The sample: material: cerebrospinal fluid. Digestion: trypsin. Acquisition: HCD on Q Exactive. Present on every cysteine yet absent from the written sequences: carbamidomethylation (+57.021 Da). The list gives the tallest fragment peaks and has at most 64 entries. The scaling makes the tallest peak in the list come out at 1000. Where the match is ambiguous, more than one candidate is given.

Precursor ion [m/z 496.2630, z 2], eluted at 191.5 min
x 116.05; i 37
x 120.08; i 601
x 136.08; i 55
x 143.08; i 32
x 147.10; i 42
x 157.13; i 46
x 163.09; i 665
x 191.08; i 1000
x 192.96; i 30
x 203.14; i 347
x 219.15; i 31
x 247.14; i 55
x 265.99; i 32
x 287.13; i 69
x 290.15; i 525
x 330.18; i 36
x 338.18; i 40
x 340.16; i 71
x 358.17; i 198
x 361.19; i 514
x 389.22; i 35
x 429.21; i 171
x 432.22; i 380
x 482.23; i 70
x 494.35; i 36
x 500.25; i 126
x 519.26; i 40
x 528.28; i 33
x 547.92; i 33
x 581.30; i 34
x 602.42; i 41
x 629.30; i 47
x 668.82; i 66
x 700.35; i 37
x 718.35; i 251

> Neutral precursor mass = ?
The value is 990.511 Da, the product of (m/z − 1.00728) and 2.

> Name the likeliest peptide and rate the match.
(+43.01)-FVAASQAALA 0.90

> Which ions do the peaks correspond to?
203.14 = y2; 191.08 = b1; 290.15 = b2; 361.19 = b3; 432.22 = b4; 519.26 = b5; 718.35 = b7; 700.35 = b7-H2O; 163.09 = a1; 143.08 = int(AA); 287.13 = int(ASQ); 358.17 = int(AASQ); 120.08 = immonium F

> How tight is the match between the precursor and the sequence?
The computed m/z is 496.2640; the error is therefore -2.0 ppm.